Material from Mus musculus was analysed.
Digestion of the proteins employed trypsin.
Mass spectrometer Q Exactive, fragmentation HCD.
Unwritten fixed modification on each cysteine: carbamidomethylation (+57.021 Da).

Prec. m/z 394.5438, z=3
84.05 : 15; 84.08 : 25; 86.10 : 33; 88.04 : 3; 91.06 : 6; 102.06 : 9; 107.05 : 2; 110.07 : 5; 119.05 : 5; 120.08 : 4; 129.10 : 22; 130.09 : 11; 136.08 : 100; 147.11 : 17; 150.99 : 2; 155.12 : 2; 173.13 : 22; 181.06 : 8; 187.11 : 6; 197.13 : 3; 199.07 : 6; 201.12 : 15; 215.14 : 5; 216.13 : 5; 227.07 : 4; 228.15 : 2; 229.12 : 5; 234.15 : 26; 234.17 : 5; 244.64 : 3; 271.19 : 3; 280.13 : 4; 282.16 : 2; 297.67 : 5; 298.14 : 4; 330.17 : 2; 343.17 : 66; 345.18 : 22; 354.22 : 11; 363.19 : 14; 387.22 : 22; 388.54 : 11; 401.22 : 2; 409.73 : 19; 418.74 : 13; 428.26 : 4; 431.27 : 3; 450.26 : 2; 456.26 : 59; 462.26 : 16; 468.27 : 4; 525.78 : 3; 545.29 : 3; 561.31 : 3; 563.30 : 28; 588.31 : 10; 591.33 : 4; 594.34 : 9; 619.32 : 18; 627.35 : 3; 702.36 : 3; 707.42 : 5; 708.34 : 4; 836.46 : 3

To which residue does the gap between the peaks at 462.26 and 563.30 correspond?
The distance between the peaks is 101.04, which fits the residue mass of threonine (T), 101.05.

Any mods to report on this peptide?
No, nothing to report.

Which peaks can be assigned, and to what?
147.11 = y1 +K | 234.15 = y2 +S | 363.19 = y3 +E | 462.26 = y4 +V | 563.30 = y5 +T | 282.16 = y5^2 | 228.15 = b2 +RA | 343.17 = b3 +D | 456.26 = b4 +L | 619.32 = b5 +Y | 129.10 = y1-H2O | 130.09 = y1-NH3 | 216.13 = y2-H2O | 345.18 = y3-H2O | 545.29 = y5-H2O | 702.36 = b6-H2O | 401.22 = b7-H2O^2 | 428.26 = a4 | 591.33 = a5 | 388.54 = precursor-H2O^3 | 173.13 = int(TV-CO) | 201.12 = int(TV) | 229.12 = int(DL) | 330.17 = int(TVE) | 84.05 = imm E-H2O | 84.08 = imm K-NH3 | 86.10 = imm L/I | 88.04 = imm D | 102.06 = imm E | 136.08 = imm Y

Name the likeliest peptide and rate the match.
RADLYTVESK (prob. 99%)